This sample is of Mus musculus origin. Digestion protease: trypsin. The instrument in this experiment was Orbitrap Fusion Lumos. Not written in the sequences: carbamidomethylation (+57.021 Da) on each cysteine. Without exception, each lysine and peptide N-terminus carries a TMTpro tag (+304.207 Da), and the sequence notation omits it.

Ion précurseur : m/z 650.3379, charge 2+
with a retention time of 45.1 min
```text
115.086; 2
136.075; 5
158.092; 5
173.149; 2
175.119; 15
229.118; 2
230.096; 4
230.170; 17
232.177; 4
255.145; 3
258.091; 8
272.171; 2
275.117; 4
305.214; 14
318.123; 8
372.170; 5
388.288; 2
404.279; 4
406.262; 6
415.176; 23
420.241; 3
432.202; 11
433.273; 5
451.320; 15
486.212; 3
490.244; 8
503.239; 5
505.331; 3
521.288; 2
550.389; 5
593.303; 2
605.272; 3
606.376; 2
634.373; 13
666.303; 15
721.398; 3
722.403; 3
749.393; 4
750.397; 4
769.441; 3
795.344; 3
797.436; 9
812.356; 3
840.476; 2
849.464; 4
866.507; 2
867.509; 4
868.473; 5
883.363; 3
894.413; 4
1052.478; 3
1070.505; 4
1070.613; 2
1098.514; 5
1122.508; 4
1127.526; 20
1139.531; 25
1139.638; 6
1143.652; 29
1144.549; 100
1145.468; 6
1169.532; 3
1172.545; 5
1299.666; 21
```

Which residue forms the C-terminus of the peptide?
Arginine, i.e. R.

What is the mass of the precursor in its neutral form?
Applying (m/z − 1.00728) × 2 yields 1298.661 Da.

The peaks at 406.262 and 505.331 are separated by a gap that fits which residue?
The difference is 99.069, which corresponds to valine (V), residue mass 99.068.

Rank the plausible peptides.
TVEYAPCR
Conf.: 0.99

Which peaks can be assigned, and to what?
mz,ion
136.075,imm. Y
158.092,y1-NH3
175.119,y1
305.214,intact tag
318.123,y2-NH3
406.262,b1
415.176,y3-NH3
432.202,y3
486.212,y4-NH3
503.239,y4
505.331,b2
606.376,a3
634.373,b3
666.303,y5
769.441,a4
795.344,y6
797.436,b4
840.476,a5
868.473,b5
894.413,y7
1299.666,prec

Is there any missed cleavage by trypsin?
There are none.